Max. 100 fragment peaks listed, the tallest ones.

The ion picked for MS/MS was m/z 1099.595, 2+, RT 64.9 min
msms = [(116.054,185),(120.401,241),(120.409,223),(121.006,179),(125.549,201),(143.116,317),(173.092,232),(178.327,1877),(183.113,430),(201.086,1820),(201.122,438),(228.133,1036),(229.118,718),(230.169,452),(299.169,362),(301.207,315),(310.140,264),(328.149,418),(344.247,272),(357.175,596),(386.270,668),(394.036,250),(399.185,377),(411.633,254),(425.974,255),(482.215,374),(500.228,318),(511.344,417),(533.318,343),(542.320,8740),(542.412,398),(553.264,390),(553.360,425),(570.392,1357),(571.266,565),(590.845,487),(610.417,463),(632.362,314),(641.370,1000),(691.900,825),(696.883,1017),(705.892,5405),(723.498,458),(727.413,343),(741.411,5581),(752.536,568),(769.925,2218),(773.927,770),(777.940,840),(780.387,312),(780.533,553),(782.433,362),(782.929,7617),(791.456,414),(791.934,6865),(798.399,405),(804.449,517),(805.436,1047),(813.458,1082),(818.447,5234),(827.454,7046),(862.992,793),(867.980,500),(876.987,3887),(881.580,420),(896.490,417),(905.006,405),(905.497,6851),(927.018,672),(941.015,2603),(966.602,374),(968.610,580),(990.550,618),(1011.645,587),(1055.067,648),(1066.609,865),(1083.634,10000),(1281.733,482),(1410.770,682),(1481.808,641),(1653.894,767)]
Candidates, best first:
* (tmt)-RLAPITSDPTEATAVGAVEA | almost certain
PTMs: a TMT 6/10/11-plex tag on the N-terminus | Share of listed intensity explained: 73% | Protein: Pyruvate kinase PKM (PKM, P14618) | Protein positions: 400-419 | Species: Homo sapiens
Fragment assignments: 386.270 (b1), 570.392 (b3), 780.533 (b5), 881.580 (b6), 968.610 (b7), 1083.634 (b8), 1281.733 (b10), 641.370 (b10 2+), 1410.770 (b11), 705.892 (b11 2+), 1481.808 (b12), 741.411 (b12 2+), 791.934 (b13 2+), 1653.894 (b14), 827.454 (b14 2+), 876.987 (b15 2+), 905.497 (b16 2+), 941.015 (b17 2+), 990.550 (b18 2+), 1055.067 (b19 2+), 201.086 (y2-H2O), 553.360 (b3-NH3), 1066.609 (b8-NH3), 632.362 (b10-H2O 2+), 696.883 (b11-H2O 2+), 782.929 (b13-H2O 2+), 818.447 (b14-H2O 2+), 867.980 (b15-H2O 2+), 896.490 (b16-H2O 2+), 752.536 (a5), 173.092 (internal AT), 201.122 (internal VE-CO), 228.133 (internal AVG), 229.118 (internal VE), 299.169 (internal AVGA), 310.140 (internal PTE-H2O), 328.149 (internal PTE), 357.175 (internal GAVE), 399.185 (internal PTEA), 230.169 (tag ion)

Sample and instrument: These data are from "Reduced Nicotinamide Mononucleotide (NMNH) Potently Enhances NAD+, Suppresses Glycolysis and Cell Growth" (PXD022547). The specimen is from Homo sapiens. Sample details: material: cultured cells. enzyme=trypsin. Setup: Orbitrap Fusion Lumos, HCD.